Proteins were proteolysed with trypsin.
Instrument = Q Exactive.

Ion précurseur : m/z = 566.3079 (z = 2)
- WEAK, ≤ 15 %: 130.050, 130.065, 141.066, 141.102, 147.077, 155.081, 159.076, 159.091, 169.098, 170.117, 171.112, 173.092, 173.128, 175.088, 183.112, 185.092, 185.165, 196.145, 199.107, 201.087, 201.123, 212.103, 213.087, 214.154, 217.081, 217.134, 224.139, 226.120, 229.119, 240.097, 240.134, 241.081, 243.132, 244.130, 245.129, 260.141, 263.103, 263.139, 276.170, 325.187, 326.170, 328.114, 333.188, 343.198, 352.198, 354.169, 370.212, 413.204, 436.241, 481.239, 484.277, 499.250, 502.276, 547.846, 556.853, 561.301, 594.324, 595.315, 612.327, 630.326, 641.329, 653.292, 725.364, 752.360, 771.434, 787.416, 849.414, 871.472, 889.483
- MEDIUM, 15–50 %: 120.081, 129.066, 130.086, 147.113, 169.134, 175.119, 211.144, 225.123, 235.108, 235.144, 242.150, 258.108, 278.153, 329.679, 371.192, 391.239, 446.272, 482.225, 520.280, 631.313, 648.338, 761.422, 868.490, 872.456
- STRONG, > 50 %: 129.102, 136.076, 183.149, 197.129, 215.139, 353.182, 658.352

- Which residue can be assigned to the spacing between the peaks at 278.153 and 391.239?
  The distance between the peaks is 113.086, which fits the residue mass of leucine or isoleucine (L/I), 113.084.

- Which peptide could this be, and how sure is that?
  EIQLQEIMK
Probability: 0.99
Also possible: nothing close

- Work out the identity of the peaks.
  y(1)-H2O	129.102
y(1)-NH3	130.086
y(1)	147.113
a(2)	215.139
b(2)-H2O	225.123
b(2)	243.132
y(2)-H2O	260.141
y(2)	278.153
a(3)	343.198
b(3)-H2O	353.182
b(3)-NH3	354.169
b(3)	371.192
y(3)	391.239
y(7)-H2O^2	436.241
b(4)	484.277
internal-QLQE	499.250
y(4)	520.280
b(5)-H2O	594.324
y(5)-H2O	630.326
y(5)-NH3	631.313
y(5)	648.338
y(6)	761.422
y(7)-H2O	871.472
y(7)-NH3	872.456
y(7)	889.483

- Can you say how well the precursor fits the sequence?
  The error is +0.6 ppm relative to the theoretical m/z of 566.3075.

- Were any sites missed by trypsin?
  There are none.

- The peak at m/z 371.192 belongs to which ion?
  Peak at m/z 371.192, assigned b(3): the first 3 residues (EIQ), charge 1+.